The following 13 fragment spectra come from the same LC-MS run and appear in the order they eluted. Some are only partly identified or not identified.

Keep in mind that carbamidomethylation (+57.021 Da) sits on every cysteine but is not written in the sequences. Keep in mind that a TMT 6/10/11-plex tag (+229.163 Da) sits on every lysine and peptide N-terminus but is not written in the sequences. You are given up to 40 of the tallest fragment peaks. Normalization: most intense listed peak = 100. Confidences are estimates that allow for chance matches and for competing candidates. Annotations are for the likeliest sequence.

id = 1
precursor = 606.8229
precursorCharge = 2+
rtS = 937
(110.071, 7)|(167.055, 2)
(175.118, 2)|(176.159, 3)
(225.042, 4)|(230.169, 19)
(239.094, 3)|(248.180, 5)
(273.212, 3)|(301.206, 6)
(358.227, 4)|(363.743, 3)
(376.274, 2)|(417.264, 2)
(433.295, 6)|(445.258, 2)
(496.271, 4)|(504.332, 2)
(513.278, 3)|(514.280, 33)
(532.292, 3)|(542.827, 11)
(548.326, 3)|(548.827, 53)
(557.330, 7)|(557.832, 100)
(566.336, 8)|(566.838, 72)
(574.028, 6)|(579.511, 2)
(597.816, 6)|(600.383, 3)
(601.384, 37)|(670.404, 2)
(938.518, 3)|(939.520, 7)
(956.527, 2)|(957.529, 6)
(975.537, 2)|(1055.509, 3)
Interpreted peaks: 376.274 -> y1, 433.295 -> y2, 504.332 -> y3, 601.384 -> y4, 301.206 -> b1, 358.227 -> b2, 445.258 -> b3, 670.404 -> y5-H3PO4, 514.280 -> b4-H3PO4, 273.212 -> a1, 417.264 -> a3, 557.832 -> precursor-H3PO4++, 597.816 -> precursor-H2O++, 230.169 -> cleaved tag
Leading candidate: AGSS[+79.9663]PAGK, 99%

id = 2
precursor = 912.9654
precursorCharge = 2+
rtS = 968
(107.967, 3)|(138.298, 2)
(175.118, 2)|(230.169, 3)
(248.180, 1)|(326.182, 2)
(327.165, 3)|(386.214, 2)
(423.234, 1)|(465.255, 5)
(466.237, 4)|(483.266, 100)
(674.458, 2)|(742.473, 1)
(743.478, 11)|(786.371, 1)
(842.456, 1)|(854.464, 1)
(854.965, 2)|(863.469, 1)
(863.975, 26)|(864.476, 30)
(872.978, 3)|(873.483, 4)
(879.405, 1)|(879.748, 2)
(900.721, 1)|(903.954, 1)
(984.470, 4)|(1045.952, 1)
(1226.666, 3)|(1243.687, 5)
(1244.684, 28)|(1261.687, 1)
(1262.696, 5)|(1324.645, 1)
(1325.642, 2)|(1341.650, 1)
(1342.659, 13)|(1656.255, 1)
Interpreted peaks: 175.118 -> y1, 386.214 -> y4, 483.266 -> y5, 786.371 -> y8, 984.470 -> y10, 674.458 -> b2, 1342.659 -> b8, 466.237 -> y5-NH3, 743.478 -> b3-H3PO4, 1244.684 -> b8-H3PO4, 1324.645 -> b8-H2O, 1325.642 -> b8-NH3, 863.975 -> precursor-H3PO4++, 903.954 -> precursor-H2O++, 230.169 -> cleaved tag, 864.476 -> precursor-H3PO4++ isotope
Leading candidate: SKS[+79.9663]PTSTDPPGGR, 98%

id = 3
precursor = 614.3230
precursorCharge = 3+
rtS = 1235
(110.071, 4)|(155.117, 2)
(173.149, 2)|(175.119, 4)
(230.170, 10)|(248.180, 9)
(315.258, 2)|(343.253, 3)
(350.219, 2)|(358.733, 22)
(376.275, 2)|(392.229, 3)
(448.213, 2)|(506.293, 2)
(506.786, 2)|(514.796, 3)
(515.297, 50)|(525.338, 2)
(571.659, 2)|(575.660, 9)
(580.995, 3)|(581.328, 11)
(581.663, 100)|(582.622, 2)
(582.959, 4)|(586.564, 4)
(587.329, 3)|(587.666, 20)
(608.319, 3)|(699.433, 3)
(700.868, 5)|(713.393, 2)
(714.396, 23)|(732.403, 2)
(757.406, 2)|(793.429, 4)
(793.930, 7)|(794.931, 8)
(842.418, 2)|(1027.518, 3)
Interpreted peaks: 175.119 -> y1, 358.733 -> y4++, 343.253 -> b1, 732.403 -> b6, 699.433 -> y4-NH3, 350.219 -> y4-NH3++, 506.293 -> y7-H3PO4++, 700.868 -> y12-H3PO4++, 714.396 -> b6-H2O, 1027.518 -> b9-H3PO4, 315.258 -> a1, 581.663 -> precursor-H3PO4+++, 608.319 -> precursor-H2O+++, 230.170 -> cleaved tag
Leading candidate: LSSGGTPS[+79.9663]EPSKR, 35%; alternatively LSSGGT[+79.9663]PSEPSKR, 35%; alternatively LSS[+79.9663]GGTPSEPSKR, 5%; alternatively LS[+79.9663]SGGTPSEPSKR, 5%
The site of the modification is ambiguous.

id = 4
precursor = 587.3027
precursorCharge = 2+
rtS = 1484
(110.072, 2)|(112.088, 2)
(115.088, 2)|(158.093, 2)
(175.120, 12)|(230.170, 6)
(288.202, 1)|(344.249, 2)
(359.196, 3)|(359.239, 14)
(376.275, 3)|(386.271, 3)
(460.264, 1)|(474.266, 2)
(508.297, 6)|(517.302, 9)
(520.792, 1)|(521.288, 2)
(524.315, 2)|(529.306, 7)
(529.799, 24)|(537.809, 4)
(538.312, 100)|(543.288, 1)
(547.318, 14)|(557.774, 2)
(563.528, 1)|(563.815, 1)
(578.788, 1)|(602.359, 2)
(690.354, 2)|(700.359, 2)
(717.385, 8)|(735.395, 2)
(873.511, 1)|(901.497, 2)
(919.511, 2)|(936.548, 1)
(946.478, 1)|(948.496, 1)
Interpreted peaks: 175.120 -> y1, 288.202 -> y2, 359.239 -> y3, 474.266 -> y4, 386.271 -> b1, 158.093 -> y1-NH3, 543.288 -> y5-H3PO4, 690.354 -> y6-H3PO4, 602.359 -> b3-H3PO4, 717.385 -> b4-H3PO4, 359.196 -> b4-H3PO4++, 538.312 -> precursor-H3PO4++, 578.788 -> precursor-NH3++, 112.088 -> immonium R-NH3, 230.170 -> cleaved tag
Leading candidate: RFS[+79.9663]DALR, 99%

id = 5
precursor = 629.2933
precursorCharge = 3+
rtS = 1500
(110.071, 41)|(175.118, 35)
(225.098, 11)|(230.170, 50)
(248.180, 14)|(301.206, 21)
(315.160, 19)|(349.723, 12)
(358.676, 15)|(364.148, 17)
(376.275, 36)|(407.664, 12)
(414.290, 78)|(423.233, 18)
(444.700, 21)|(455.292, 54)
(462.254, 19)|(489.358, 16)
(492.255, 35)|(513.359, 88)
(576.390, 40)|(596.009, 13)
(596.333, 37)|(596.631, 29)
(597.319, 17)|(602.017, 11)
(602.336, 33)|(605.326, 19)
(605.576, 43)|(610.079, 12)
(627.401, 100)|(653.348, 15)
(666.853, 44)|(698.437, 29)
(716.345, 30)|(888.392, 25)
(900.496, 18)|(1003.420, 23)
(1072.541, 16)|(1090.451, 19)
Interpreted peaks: 175.118 -> y1, 423.233 -> y3, 364.148 -> y5++, 407.664 -> y6++, 301.206 -> b1, 414.290 -> b2, 513.359 -> b3, 627.401 -> b4, 698.437 -> b5, 900.496 -> b7, 1072.541 -> b9, 492.255 -> y4-H3PO4, 315.160 -> y5-H3PO4++, 716.345 -> y6-H3PO4, 358.676 -> y6-H3PO4++, 888.392 -> y8-H3PO4, 444.700 -> y8-H3PO4++, 1003.420 -> y9-H3PO4, 1090.451 -> y10-H3PO4, 596.631 -> precursor-H3PO4+++, 225.098 -> int. SH, 110.071 -> immonium H, 230.170 -> cleaved tag
Leading candidate: ALVNASDGDSHS[+79.9663]FTR, 98%

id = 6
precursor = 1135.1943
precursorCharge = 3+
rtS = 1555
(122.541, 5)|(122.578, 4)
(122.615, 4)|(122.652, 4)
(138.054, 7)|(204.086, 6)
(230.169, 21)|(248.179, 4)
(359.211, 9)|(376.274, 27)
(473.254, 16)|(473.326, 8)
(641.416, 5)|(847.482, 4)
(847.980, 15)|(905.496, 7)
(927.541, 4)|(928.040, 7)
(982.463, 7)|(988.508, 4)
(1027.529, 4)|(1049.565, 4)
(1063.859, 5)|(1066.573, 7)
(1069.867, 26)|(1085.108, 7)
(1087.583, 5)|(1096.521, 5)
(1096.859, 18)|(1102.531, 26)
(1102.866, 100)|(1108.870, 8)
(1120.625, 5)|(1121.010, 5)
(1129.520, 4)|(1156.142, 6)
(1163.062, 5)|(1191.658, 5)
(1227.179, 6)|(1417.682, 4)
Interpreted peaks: 376.274 -> y1, 1066.573 -> y7, 847.482 -> y10++, 359.211 -> b1, 473.254 -> b2, 982.463 -> b7, 1102.531 -> precursor-H3PO4+++, 1129.520 -> precursor-NH3+++, 230.169 -> cleaved tag, 1102.866 -> precursor-H3PO4+++ isotope
Leading candidate: ENPPAEDSS[+79.9663]DEDDKRNQGNLYDK, 45%; alternatively ENPPAEDS[+79.9663]SDEDDKRNQGNLYDK, 40%; alternatively ENPPAEDSSDEDDKRNQGNLY[+79.9663]DK, 5%
The site of the modification is ambiguous.

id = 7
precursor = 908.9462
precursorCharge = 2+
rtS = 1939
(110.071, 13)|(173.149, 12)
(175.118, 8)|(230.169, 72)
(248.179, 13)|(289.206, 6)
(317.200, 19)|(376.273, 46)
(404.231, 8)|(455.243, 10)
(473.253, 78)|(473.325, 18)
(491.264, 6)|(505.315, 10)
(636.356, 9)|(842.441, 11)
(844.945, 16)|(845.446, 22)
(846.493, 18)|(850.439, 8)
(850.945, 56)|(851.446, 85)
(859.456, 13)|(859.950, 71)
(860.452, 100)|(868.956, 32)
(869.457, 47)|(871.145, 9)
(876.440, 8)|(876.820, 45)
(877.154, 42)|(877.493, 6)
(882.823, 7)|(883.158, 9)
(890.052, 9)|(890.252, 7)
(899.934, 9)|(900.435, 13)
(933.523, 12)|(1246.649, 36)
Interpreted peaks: 376.273 -> y1, 505.315 -> y2, 636.356 -> y3, 846.493 -> y5, 933.523 -> y6, 1246.649 -> y9, 317.200 -> b1, 404.231 -> b2, 473.253 -> b3-H3PO4, 289.206 -> a1, 859.950 -> precursor-H3PO4++, 899.934 -> precursor-H2O++, 230.169 -> cleaved tag, 860.452 -> precursor-H3PO4++ isotope, 900.435 -> precursor-H2O++ isotope
Leading candidate: SSS[+79.9663]PSESPLMEK, 90%; alternatively SSSPS[+79.9663]ESPLMEK, 5%
The site of the modification is ambiguous.

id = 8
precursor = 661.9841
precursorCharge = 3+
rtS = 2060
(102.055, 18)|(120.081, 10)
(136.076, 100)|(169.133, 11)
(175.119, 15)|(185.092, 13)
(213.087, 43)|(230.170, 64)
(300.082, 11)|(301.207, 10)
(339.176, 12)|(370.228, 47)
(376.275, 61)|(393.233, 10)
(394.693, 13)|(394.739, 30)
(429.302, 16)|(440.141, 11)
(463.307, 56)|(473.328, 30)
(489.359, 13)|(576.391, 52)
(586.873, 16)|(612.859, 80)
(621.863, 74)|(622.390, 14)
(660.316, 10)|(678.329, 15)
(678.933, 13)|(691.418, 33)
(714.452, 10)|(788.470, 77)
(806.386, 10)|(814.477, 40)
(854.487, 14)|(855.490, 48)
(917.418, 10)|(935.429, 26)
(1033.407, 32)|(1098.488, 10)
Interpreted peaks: 376.275 -> y1, 463.307 -> y2, 576.391 -> y3, 691.418 -> y4, 788.470 -> y5, 394.739 -> y5++, 393.233 -> b1, 1033.407 -> b6, 678.329 -> b4-H3PO4, 806.386 -> b5-H3PO4, 935.429 -> b6-H3PO4, 1098.488 -> b7-H3PO4, 185.092 -> int. PD-CO, 213.087 -> int. PD, 102.055 -> immonium E, 136.076 -> immonium Y, 230.170 -> cleaved tag
Leading candidate: YSS[+79.9663]EQEYPDLSK, 55%; alternatively YS[+79.9663]SEQEYPDLSK, 40%
The site of the modification is ambiguous.

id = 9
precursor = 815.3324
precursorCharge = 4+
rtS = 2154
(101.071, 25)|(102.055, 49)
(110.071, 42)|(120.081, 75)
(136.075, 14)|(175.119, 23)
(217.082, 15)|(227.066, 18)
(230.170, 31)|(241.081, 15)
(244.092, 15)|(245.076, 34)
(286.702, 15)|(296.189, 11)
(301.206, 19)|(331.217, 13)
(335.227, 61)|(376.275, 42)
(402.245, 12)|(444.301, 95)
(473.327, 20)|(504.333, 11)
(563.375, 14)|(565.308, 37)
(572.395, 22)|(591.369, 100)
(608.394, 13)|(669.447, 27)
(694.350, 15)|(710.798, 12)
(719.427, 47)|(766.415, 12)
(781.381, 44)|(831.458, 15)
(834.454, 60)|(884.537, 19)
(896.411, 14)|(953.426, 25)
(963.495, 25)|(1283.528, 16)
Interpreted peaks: 175.119 -> y1, 402.245 -> y3, 565.308 -> y4, 694.350 -> y5, 781.381 -> y6, 896.411 -> y7, 953.426 -> y8, 331.217 -> b1, 444.301 -> b2, 591.369 -> b3, 719.427 -> b4, 834.454 -> b5, 963.495 -> b6, 1283.528 -> y11-H3PO4, 710.798 -> y12-H3PO4++, 563.375 -> a3, 217.082 -> int. SE, 227.066 -> int. DE-H2O, 244.092 -> int. QD, 245.076 -> int. DE, 101.071 -> immonium Q, 102.055 -> immonium E, 110.071 -> immonium H, 120.081 -> immonium F, 136.075 -> immonium Y, 230.170 -> cleaved tag
Leading candidate: TLFQDEEDDEM[+15.9949]AAHS[+79.9663]TCGDSEYNLR, 65%; alternatively TLFQDEEDDEM[+15.9949]AAHST[+79.9663]CGDSEYNLR, 30%
The site of the modification is ambiguous.

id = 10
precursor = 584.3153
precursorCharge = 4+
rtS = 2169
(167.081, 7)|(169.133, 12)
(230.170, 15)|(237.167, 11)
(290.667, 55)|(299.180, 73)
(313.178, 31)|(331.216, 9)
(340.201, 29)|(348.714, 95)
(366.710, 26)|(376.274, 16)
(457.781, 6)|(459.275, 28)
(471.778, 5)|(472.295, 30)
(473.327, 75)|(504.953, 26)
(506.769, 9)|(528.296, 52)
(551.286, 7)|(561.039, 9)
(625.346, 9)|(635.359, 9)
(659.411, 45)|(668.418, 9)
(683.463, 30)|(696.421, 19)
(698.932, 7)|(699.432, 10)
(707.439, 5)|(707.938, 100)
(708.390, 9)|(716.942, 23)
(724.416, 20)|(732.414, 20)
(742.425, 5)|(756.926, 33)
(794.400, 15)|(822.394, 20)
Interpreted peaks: 376.274 -> y1, 473.327 -> y2, 237.167 -> y2++, 683.463 -> y4, 756.926 -> y11++, 504.953 -> y11+++, 331.216 -> b1, 459.275 -> b2, 822.394 -> b5, 659.411 -> y10-H3PO4++, 707.938 -> y11-H3PO4++, 528.296 -> b3-H3PO4, 625.346 -> b4-H3PO4, 724.416 -> b5-H3PO4, 794.400 -> a5, 230.170 -> cleaved tag
Leading candidate: TQS[+79.9663]PVPPVNRVS[+79.9663]PLPK, 99%

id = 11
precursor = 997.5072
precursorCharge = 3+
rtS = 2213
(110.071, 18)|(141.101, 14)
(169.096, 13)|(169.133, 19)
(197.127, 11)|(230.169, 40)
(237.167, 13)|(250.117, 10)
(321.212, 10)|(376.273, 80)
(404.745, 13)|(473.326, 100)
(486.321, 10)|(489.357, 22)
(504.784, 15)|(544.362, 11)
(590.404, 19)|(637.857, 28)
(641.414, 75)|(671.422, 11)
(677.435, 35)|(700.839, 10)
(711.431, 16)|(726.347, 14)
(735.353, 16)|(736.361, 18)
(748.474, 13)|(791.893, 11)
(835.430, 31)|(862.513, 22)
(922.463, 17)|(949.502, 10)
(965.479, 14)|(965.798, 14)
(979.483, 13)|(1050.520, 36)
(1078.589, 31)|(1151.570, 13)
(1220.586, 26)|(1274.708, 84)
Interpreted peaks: 376.273 -> y1, 489.357 -> y2, 590.404 -> y3, 677.435 -> y4, 748.474 -> y5, 862.513 -> y6, 1078.589 -> y8, 1274.708 -> y10, 637.857 -> y10++, 736.361 -> b6, 835.430 -> b7, 922.463 -> b8, 979.483 -> b9, 1050.520 -> b10, 1151.570 -> b11, 1220.586 -> b12-H3PO4, 169.133 -> int. PV-CO, 197.127 -> int. PV, 230.169 -> cleaved tag
Leading candidate: SSSGSTVSGATS[+79.9663]PTSLPVSENASTIK, 85%; alternatively SSSGSTVSGATSPTS[+79.9663]LPVSENASTIK, 10%; alternatively SSSGSTVSGATSPT[+79.9663]SLPVSENASTIK, 5%
The site of the modification is ambiguous.

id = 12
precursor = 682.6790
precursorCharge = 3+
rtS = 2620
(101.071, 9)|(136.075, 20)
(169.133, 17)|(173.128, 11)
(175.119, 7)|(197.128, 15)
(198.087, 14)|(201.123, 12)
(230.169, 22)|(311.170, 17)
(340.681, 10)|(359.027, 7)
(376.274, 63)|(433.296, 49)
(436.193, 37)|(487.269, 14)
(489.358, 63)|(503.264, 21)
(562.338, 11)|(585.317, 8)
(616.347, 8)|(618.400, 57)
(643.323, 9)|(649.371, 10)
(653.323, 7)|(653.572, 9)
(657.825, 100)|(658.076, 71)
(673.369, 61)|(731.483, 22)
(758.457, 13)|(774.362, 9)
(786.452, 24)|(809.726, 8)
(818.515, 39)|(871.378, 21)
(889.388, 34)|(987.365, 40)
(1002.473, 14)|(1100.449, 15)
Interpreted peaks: 376.274 -> y1, 489.358 -> y2, 618.400 -> y3, 731.483 -> y4, 818.515 -> y5, 487.269 -> b2, 987.365 -> b6, 1100.449 -> b7, 643.323 -> b4-H3PO4, 774.362 -> b5-H3PO4, 889.388 -> b6-H3PO4, 1002.473 -> b7-H3PO4, 101.071 -> immonium Q, 230.169 -> cleaved tag
Leading candidate: EQS[+79.9663]SMDIQSLELK, 60%; alternatively EQSS[+79.9663]MDIQSLELK, 35%
The site of the modification is ambiguous.

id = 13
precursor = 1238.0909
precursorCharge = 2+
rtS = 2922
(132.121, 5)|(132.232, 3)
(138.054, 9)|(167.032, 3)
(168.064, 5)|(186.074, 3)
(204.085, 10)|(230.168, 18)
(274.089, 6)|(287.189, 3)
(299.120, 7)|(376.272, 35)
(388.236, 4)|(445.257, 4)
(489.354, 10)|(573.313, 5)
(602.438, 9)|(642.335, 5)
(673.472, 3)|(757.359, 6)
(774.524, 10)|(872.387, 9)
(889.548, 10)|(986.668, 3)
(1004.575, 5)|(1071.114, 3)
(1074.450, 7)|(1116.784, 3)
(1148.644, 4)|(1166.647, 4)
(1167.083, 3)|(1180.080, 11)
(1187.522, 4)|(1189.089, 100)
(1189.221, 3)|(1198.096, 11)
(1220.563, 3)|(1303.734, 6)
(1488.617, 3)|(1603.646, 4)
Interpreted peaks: 376.272 -> y1, 489.354 -> y2, 602.438 -> y3, 673.472 -> y4, 774.524 -> y5, 889.548 -> y6, 1004.575 -> y7, 1303.734 -> y9, 287.189 -> b1, 388.236 -> b2, 445.257 -> b3, 573.313 -> b4, 642.335 -> b5-H3PO4, 757.359 -> b6-H3PO4, 872.387 -> b7-H3PO4, 1074.450 -> b9-H3PO4, 1187.522 -> b10-H3PO4, 1488.617 -> b12-H3PO4, 1603.646 -> b13-H3PO4, 1189.089 -> precursor-H3PO4++, 230.168 -> cleaved tag
Leading candidate: GTGQS[+79.9663]DDSDIWDDTALIK, 95%

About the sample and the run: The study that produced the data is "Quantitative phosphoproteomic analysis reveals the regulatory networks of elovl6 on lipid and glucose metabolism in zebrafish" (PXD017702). The sample was obtained from Danio rerio. The sample: material: liver; extract: IMAC phosphopeptide enrichment; tmt mix: wild type and elovl6 knockout livers. The protease used was trypsin. The spectra come from Q Exactive Plus, and fragmentation was by HCD.